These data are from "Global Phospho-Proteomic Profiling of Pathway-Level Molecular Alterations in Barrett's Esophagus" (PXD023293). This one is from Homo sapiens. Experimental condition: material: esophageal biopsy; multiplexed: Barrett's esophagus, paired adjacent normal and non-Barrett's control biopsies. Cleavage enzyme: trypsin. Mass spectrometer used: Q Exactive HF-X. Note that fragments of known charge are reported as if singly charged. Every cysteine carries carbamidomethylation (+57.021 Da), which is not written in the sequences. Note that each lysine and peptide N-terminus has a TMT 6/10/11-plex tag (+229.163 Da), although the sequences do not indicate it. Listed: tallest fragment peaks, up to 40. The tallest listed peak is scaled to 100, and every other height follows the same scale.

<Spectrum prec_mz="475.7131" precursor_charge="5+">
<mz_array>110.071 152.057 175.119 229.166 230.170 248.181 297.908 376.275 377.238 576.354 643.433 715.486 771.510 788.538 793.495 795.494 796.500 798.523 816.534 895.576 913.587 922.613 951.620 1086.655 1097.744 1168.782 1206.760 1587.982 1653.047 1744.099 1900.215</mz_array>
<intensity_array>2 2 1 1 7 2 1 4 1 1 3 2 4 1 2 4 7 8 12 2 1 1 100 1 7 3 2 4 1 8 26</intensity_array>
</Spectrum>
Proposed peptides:
* QKTPPPVAPKPAVK - near certain
Modifications: only the fixed ones; Formula: C100[13C]16H196N22[15N]4O25; Bonds covered: 7 of 13; Organism: Homo sapiens; Observed mass: 2373.529 Da
Annotated peaks:
230.17	tag ion
376.28	y1
643.43	y4
715.49	b2
788.54	a3
798.52	b3-H2O
816.53	b3
895.58	b4-H2O
913.59	b4
1097.74	y6
1168.78	y7
1206.76	b7